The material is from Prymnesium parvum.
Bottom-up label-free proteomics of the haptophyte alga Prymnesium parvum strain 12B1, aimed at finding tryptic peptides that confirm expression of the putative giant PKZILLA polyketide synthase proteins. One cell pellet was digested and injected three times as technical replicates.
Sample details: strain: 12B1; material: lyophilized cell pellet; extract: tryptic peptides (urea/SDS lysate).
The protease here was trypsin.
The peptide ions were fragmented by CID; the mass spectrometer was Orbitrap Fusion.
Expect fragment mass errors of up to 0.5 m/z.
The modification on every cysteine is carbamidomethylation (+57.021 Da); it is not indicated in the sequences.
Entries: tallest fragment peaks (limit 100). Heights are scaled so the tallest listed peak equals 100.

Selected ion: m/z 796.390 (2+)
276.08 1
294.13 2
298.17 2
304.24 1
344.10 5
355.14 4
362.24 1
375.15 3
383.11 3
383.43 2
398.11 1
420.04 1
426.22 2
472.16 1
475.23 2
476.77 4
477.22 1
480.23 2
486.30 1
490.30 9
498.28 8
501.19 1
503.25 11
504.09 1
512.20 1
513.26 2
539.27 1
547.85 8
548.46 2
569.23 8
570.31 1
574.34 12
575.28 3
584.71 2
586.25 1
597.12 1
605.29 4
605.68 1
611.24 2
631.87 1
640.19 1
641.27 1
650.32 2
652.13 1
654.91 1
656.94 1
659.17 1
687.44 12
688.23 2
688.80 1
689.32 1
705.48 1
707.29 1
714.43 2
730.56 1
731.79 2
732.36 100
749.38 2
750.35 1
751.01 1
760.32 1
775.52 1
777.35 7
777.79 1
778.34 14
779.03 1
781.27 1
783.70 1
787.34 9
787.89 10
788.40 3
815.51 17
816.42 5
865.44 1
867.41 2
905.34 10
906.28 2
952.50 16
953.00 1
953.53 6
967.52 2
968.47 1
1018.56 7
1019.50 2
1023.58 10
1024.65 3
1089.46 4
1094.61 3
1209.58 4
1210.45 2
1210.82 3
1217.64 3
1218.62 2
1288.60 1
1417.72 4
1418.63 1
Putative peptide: (-17.03)-QTAVDAAHQLAQAER [confident]
Chemical formula: C66H106N22O24 | Calculated mass: 1590.7750 Da | Cleavages seen: 10 of 14 | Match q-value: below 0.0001 | Protein: Uncharacterized protein (AB1Y20_007492, A0AB34IVK8) | Residues: 575-589 | Protein's organism: Prymnesium parvum | Residues the ladder does not order: Q1-V4, A13-E14
Peaks accounted for:
732.36,y14-H2O++
815.51,y7
952.50,y8
687.44,y6
574.34,y5
503.25,y4
1023.58,y9
905.34,b9
787.34,p-H2O++
547.85,y10++
498.28,b5
569.23,b6
777.35,b8
1018.56,b10
816.42,y7 13C
605.29,y11++
476.77,y8++
1417.72,b14
1089.46,b11
1209.58,y11
355.14,a4
383.11,b4
375.15,y3
1217.64,b12
1094.61,y10
575.28,y5 13C
1024.65,y9 13C
1019.50,b10 13C
1218.62,b12 13C
906.28,b9 13C
749.38,a8
1210.45,y11 13C
1418.63,b14 13C
570.31,b6 13C
504.09,y4 13C